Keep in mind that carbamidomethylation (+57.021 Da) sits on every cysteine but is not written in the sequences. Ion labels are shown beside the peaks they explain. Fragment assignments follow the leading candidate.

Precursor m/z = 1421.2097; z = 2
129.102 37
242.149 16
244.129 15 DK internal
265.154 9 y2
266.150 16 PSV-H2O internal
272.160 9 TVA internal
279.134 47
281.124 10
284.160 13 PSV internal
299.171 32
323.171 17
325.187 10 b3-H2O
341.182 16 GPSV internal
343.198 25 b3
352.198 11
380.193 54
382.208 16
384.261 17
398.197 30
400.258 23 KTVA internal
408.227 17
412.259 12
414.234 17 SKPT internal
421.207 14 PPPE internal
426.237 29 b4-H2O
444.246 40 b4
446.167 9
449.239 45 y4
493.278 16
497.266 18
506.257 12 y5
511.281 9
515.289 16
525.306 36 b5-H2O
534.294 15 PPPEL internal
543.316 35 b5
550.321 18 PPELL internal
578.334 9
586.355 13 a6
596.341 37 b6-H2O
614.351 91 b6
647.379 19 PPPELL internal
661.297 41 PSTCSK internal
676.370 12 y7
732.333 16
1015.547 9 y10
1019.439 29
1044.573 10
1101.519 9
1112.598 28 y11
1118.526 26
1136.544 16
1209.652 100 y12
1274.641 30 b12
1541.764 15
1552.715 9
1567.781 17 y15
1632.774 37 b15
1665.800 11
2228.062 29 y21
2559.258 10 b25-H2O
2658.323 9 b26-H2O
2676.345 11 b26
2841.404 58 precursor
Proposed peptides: {"VDKTVAPSTCSKPTCPPPELLGGPSVF": "99%"}
Mods: only the fixed ones
Matched intensity: 64%
Cleavages seen: 13 of 26
Precursor neutral mass: 2840.405 Da
Peptide ends: one end was not made by the enzyme

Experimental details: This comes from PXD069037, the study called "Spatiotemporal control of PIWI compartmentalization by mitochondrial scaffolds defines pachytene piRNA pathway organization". The origin of the sample is Mus musculus. Conditions of this sample: material: testis; genotype: wild type; time: adult; extract: immunoprecipitate. The protein sample was treated with trypsin for digestion. Instrument used: Q Exactive. These are deconvoluted peaks, so an ion of higher charge, the precursor included, can appear at its 1+ m/z.